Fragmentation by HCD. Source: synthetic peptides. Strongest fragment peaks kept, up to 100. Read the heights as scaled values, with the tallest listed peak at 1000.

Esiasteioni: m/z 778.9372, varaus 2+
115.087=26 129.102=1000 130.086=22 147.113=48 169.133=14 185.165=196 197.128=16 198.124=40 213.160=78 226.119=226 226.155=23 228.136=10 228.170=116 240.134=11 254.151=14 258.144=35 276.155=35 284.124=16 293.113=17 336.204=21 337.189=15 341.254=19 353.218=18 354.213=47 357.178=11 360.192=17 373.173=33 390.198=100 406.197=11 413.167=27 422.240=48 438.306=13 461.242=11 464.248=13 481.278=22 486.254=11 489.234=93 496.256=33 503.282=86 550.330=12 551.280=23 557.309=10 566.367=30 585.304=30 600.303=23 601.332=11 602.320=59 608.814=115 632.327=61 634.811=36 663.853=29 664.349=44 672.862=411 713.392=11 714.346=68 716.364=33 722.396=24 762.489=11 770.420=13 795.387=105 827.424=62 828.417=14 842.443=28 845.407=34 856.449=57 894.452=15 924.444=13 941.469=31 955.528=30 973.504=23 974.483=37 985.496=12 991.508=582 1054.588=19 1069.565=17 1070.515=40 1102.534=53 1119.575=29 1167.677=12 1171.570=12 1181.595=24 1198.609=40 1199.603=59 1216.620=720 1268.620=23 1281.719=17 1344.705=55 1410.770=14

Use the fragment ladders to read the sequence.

Precursor m/z = 778.9372, charge = 2+, neutral mass = 1555.860 Da.

y series from the C-terminal end, starting value H2O + H+ (19.018):
y1 147.113: +128.095 = K
y2 276.155: +129.042 = E
y3 390.198: +114.043 = N
y4 503.282: +113.084 = L/I
y5 632.327: +129.045 = E
y6 795.387: +163.060 = Y
y7 894.452: +99.065 = V
y8 991.508: +97.056 = P
y9 1119.575: +128.067 = Q
y10 1216.620: +97.045 = P
y11 1344.705: +128.085 = K
Remainder from the last y ion to MH+: 212.16 = possibly L/I + V (order not shown)

Reading the b ions from the N-terminus, with a proton (1.007) as the start:
b2 213.160: +212.153 = possibly L/I + V (order not shown)
b3 341.254: +128.094 = K
b4 438.306: +97.052 = P
b5 566.367: +128.061 = Q
b7 762.489: +196.122 = possibly P + V (order not shown)
b9 1054.588: +292.099 = possibly E + Y (order not shown)
b10 1167.677: +113.089 = L/I
b11 1281.719: +114.042 = N
b12 1410.770: +129.051 = E
Remaining mass between the last b ion and MH+ - H2O: 128.09 = K

Putting the steps together: [212.153 Da]KPQPVYELNEK. This is not a full sequence. Mass does not tell L from I, so L stands for either.

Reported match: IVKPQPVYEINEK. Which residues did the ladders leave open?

The gap of 212.153 is IV, calculated 212.152.
Calculated mass 1555.861 Da; observed 1555.860 Da.

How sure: 0.99
Peak identities:
147.113 y1
276.155 y2
390.198 y3
503.282 y4
632.327 y5
795.387 y6
894.452 y7
991.508 y8
496.256 y8++
1119.575 y9
1216.620 y10
608.814 y10++
1344.705 y11
672.862 y11++
722.396 y12++
213.160 b2
341.254 b3
438.306 b4
566.367 b5
762.489 b7
1054.588 b9
1167.677 b10
1281.719 b11
1410.770 b12
129.102 y1-H2O
130.086 y1-NH3
258.144 y2-H2O
373.173 y3-NH3
486.254 y4-NH3
973.504 y8-H2O
974.483 y8-NH3
1102.534 y9-NH3
551.280 y9-H2O++
1198.609 y10-H2O
1199.603 y10-NH3
600.303 y10-NH3++
663.853 y11-H2O++
664.349 y11-NH3++
713.392 y12-H2O++
185.165 a2
770.420 parent-NH3++
169.133 internal-PV-CO
197.128 internal-PV
198.124 internal-PQ-CO
226.119 internal-PQ
226.155 internal-KP
228.136 internal-IN
228.170 internal-VK
293.113 internal-YE
354.213 internal-KPQ
357.178 internal-EIN
360.192 internal-PVY
406.197 internal-YEI
422.240 internal-PQPV
489.234 internal-PVYE
585.304 internal-PQPVY
602.320 internal-PVYEI
714.346 internal-PQPVYE
716.364 internal-PVYEIN